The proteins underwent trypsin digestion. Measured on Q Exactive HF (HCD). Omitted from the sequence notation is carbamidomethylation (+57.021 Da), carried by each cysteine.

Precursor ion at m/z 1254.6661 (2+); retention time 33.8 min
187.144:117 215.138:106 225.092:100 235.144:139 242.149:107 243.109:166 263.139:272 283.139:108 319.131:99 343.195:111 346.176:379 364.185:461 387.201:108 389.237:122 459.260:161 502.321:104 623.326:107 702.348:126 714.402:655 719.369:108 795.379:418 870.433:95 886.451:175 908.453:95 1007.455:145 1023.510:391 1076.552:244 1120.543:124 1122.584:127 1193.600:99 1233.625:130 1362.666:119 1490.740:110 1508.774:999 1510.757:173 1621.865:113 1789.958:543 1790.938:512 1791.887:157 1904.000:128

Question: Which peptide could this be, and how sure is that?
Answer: VYTIQNPALPFAAVHGDPDIIEK (0.99)

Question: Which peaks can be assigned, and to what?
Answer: 187.144 int. TI-CO; 215.138 int. TI; 235.144 a2; 242.149 int. IQ; 243.109 int. QN; 263.139 b2; 283.139 int. NPA; 343.195 int. TIQ; 346.176 b3-H2O; 364.185 b3; 387.201 int. PFAA; 389.237 y3; 459.260 b4-H2O; 502.321 y4; 623.326 int. PFAAVH; 702.348 b6-NH3; 714.402 y6; 719.369 b6; 870.433 b8-NH3; 886.451 y8; 1023.510 y9; 1122.584 y10; 1193.600 y11; 1490.740 y14-H2O; 1508.774 y14; 1621.865 y15; 1789.958 y17; 1904.000 y18

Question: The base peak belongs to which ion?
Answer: You are looking at y14 at m/z 1508.774, which corresponds to the last 14 residues (PFAAVHGDPDIIEK), charge 1+.